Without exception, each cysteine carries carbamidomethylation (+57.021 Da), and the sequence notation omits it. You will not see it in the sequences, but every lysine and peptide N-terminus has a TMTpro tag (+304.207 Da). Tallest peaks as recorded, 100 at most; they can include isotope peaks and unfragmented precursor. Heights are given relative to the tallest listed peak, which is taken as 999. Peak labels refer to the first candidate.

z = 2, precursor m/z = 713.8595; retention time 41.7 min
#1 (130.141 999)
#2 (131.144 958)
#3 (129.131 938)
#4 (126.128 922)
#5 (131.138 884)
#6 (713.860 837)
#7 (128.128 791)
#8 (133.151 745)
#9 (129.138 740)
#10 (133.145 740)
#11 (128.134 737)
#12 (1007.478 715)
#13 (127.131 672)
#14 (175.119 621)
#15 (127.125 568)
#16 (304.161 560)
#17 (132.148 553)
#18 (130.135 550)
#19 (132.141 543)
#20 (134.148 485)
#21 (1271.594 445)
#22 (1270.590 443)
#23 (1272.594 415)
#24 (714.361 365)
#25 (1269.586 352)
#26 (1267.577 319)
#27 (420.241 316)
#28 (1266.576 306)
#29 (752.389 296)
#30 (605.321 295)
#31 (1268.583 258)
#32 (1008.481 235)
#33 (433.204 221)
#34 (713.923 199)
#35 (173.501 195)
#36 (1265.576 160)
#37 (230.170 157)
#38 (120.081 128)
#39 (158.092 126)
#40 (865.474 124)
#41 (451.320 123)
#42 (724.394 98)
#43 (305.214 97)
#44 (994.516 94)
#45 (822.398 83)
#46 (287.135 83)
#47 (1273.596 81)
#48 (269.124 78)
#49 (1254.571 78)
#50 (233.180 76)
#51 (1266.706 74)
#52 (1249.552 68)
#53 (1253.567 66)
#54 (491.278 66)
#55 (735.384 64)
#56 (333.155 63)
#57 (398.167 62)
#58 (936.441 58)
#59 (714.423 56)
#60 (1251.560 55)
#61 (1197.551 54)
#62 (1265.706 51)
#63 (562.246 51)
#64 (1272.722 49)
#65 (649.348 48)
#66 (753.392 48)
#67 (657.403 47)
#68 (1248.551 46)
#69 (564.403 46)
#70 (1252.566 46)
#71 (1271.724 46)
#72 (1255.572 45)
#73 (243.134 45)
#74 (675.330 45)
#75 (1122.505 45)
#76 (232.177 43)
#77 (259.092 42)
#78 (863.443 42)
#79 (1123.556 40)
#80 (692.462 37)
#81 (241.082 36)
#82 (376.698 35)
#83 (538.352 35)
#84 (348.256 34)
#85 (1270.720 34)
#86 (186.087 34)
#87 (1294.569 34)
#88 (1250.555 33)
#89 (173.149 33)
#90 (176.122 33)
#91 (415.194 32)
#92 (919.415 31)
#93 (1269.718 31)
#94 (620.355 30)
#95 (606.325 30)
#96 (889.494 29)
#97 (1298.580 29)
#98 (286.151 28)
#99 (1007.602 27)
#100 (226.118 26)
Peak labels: y1 +R 175.12 | y2 +E 304.16 | y3 +E 433.20 | y4 +E 562.25 | y5 +L 675.33 | y6 +F 822.40 | y7 +N 936.44 | y8 +A 1007.48 | b1 +D 420.24 | b2 +A 491.28 | b3 +N 605.32 | b4 +F 752.39 | b5 +L 865.47 | b6 +E 994.52 | b7 +E 1123.56 | y1-NH3 158.09 | y2-H2O 286.15 | y2-NH3 287.14 | y3-H2O 415.19 | y7-NH3 919.42 | a4 724.39 | precursor^2 713.86 | int. AN 186.09 | int. EE-H2O 241.08 | int. LE 243.13 | int. EE 259.09 | int. ANF 333.16 | imm(F) 120.08 | tag ion 305.21 | tag reporter 126.13 | tag reporter 127.13 | tag reporter 127.13 | tag reporter 128.13 | tag reporter 128.13 | tag reporter 129.13 | tag reporter 129.14 | tag reporter 130.14 | tag reporter 130.14 | tag reporter 131.14 | tag reporter 131.14 | tag reporter 132.14 | tag reporter 132.15 | tag reporter 133.15 | tag reporter 133.15 | tag reporter 134.15 | y1 iso1 176.12 | b3 iso1 606.33 | precursor^2 iso1 714.36 | b4 iso1 753.39 | y8 iso1 1008.48
Plausible peptides: {"DANFLEEER": "secure"}
Mods: only the fixed ones
Molecular formula: C55[13C]7H96N14[15N]2O22
Calculated mass: 1425.7061 Da
Error: -1.1 ppm
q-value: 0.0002
Taxon: Rattus norvegicus
Observed mass: 1425.704 Da

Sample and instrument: Sample source (organism): Rattus norvegicus. The digestion used trypsin. Acquired on Orbitrap Fusion with HCD.